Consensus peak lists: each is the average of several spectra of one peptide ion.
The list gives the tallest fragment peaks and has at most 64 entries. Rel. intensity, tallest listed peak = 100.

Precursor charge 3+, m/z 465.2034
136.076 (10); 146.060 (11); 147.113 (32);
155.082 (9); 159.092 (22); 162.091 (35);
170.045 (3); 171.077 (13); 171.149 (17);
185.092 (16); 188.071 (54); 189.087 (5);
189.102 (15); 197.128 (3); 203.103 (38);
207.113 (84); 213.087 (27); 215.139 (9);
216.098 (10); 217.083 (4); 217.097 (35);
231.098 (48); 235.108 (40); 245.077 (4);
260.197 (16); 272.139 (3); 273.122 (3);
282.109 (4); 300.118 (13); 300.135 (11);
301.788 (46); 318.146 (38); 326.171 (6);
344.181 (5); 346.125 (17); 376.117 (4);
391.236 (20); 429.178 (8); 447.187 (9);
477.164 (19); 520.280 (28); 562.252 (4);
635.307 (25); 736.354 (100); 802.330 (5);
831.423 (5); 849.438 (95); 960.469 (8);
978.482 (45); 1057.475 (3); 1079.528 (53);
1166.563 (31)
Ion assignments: 147.113 [y1], 260.197 [y2], 391.236 [y3], 520.280 [y4], 635.307 [y5], 736.354 [y6], 849.438 [y7], 978.482 [y8], 1079.528 [y9], 831.423 [y7-18], 960.469 [y8-18], 217.097 [b2-98], 447.187 [b4-98], 189.087 [int. TD-28], 197.128 [int. LT-18], 203.103 [int. TE-28], 213.087 [int. TE-18], 215.139 [int. LT], 217.083 [int. TD], 231.098 [int. TE], 245.077 [int. DE], 326.171 [int. TEL-18], 344.181 [int. TEL], 346.125 [int. TDE], 376.117 [int. DEM], 477.164 [int. TDEM]
Likeliest peptide: FS[Phospho]TELTDEMIK - likely, 70%; alternatively FST[Phospho]ELTDEMIK - long shot, 30%
Protein match: Succinyl-diaminopimelate desuccinylase (dapE, P0AED7)
Protein positions: 258-268
Organism: Escherichia coli

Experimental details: The sample analysed here came from Escherichia coli. MS/MS fragmentation: HCD.